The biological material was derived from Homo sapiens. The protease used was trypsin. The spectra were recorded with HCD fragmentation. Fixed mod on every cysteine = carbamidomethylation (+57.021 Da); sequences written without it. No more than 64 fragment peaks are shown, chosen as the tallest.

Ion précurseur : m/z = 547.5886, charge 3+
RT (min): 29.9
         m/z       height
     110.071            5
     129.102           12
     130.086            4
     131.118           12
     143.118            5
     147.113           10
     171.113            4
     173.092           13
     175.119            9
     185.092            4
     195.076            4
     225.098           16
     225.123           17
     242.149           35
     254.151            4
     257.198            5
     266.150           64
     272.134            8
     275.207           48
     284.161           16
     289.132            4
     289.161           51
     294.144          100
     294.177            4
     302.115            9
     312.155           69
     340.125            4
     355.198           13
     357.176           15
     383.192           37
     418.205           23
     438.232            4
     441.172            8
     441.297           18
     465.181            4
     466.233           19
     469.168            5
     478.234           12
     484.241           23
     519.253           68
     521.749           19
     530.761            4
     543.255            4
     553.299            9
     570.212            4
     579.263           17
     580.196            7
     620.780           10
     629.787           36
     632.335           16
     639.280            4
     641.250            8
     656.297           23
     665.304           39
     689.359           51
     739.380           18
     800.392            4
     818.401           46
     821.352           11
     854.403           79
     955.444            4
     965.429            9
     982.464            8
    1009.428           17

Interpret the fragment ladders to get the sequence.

For precursor m/z 547.5886 and charge 3+: neutral mass 1639.744 Da.

y ladder as read from the C-terminus, with water plus a proton (19.018) as the base:
y1 175.119: +156.101 = R
y2 289.161: +114.042 = N
y3 418.205: +129.044 = E
y4 519.253: +101.048 = T
y5 632.335: +113.082 = L/I
y6 689.359: +57.024 = G
y7 818.401: +129.042 = E
Going from the last y ion to the whole peptide (MH+): 822.35 = an unassigned stretch

b series, N-terminal end first, starting from the mass of a proton (1.007):
b? 312.155: +311.148 = an unassigned stretch
b? 383.192: +71.037 = A
b? 484.241: +101.049 = T
b? 1009.428: +525.187 = an unassigned stretch

Joining the ladders at b 484.241 and y 818.401: 339.12 = an unassigned stretch

So far the sequence reads (311.148 Da)AT(339.12 Da)EGLTENR, with masses in place of the unread parts. Read L as L or I.

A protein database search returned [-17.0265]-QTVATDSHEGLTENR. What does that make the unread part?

[-17.0265]-QTV weighs 311.148, for the gap of 311.148.
DSH weighs 339.118, for the gap of 339.12.
Its calculated mass is 1639.744 Da, and the precursor gives 1639.744.

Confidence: 0.99
Peak identities: {"b(3)-H2O": 294.144, "b(3)": 312.155, "y(4)": 519.253, "y(6)": 689.359, "y(2)": 289.161, "y(7)": 818.401, "y(12)++": 665.304, "b(4)": 383.192, "y(11)++": 629.787, "y(12)-H2O++": 656.297, "y(3)": 418.205, "b(5)": 484.241, "y(9)++": 521.749, "b(5)-H2O": 466.233, "y(10)++": 579.263, "b(10)": 1009.428, "internal SH": 225.098, "y(5)": 632.335, "a(3)": 284.161, "a(4)": 355.198, "internal AT": 173.092, "y(8)++": 478.234, "y(11)-H2O++": 620.780, "y(1)": 175.119, "internal TDSH": 441.172, "y(2)-NH3": 272.134, "H immonium": 110.071, "internal VA-CO": 143.118, "internal DSHE": 469.168, "internal DSH": 340.125, "internal VA": 171.113, "b(2)-H2O": 195.076, "a(2)": 185.092, "y(7)-H2O": 800.392}